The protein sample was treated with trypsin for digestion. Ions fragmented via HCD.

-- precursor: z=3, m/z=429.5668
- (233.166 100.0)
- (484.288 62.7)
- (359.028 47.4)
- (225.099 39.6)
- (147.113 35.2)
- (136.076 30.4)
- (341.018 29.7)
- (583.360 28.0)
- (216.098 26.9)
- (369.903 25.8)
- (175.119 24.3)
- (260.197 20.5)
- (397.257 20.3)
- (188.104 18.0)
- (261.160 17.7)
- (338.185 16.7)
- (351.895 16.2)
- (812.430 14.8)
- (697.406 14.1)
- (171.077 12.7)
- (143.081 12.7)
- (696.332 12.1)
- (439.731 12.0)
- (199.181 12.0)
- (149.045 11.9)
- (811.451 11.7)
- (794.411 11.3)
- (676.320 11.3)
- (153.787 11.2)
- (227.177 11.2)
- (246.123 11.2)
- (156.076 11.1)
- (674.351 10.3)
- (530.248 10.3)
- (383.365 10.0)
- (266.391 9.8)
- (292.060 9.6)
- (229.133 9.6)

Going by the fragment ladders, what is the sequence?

In neutral form, the 3+ precursor at m/z 429.5668 has a mass of 1285.679 Da.

y ions, from the C-terminus, starting at water plus a proton (19.018):
y1 147.113: +128.095 = K
y2 260.197: +113.084 = L/I
y3 397.257: +137.060 = H
y4 484.288: +87.031 = S
y5 583.360: +99.072 = V
y6 697.406: +114.046 = N
y7 811.451: +114.045 = N
The whole peptide (MH+) lies 475.23 above the last y ion, matching residues left unassigned

These singly charged ions give only part of the sequence: {475.23}NNVSHLK. Any L could be I.

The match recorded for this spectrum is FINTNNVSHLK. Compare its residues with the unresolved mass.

FINT weighs 475.243, for the gap of 475.23.
The whole peptide comes to 1285.678 Da, against 1285.679 measured.

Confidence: confident
What each peak is: 147.11 y1; 260.20 y2; 397.26 y3; 484.29 y4; 583.36 y5; 697.41 y6; 811.45 y7; 261.16 b2; 794.41 y7-NH3; 233.17 a2; 188.10 internal NT-CO; 216.10 internal NT; 225.10 internal SH; 338.19 internal SHL